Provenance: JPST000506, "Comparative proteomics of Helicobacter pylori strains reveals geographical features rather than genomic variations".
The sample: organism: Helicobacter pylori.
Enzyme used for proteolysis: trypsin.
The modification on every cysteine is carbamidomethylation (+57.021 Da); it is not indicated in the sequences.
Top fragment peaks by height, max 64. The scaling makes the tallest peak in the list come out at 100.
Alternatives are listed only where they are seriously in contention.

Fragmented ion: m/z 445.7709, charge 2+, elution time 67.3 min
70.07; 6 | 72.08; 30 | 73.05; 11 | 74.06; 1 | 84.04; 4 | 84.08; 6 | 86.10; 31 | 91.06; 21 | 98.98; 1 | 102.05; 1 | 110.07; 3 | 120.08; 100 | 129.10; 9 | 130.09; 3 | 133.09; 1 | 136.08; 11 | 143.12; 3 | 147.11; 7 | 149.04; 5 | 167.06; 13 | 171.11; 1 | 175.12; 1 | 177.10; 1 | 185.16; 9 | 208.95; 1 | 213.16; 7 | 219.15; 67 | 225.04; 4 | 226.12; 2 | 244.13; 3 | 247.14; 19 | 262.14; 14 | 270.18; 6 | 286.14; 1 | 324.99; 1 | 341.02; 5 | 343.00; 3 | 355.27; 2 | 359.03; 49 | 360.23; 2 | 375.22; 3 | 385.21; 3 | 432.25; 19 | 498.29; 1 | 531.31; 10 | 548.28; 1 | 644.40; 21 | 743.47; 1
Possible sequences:
1) FVLVGLDK	high
Mods: none | Chemical formula: C43H71N9O11 | Monoisotopic mass: 889.5273 Da | Mass error: -0.1 ppm | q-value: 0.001 | Organism: Helicobacter pylori | Observed mass: 889.527 Da | Stretches of unproven order: none
Assigned peaks: 72.08 [V immonium]; 84.08 [K-NH3 immonium]; 86.10 [L/I immonium]; 120.08 [F immonium]; 129.10 [y1-H2O]; 130.09 [y1-NH3]; 143.12 [internal GL-CO]; 147.11 [y1]; 171.11 [internal GL]; 185.16 [internal VL-CO]; 213.16 [internal VL]; 219.15 [a2]; 244.13 [y2-H2O]; 247.14 [b2]; 262.14 [y2]; 270.18 [internal LVG]; 286.14 [internal GLD]; 360.23 [b3]; 375.22 [y3]; 385.21 [internal VGLD]; 432.25 [y4]; 531.31 [y5]; 644.40 [y6]; 743.47 [y7]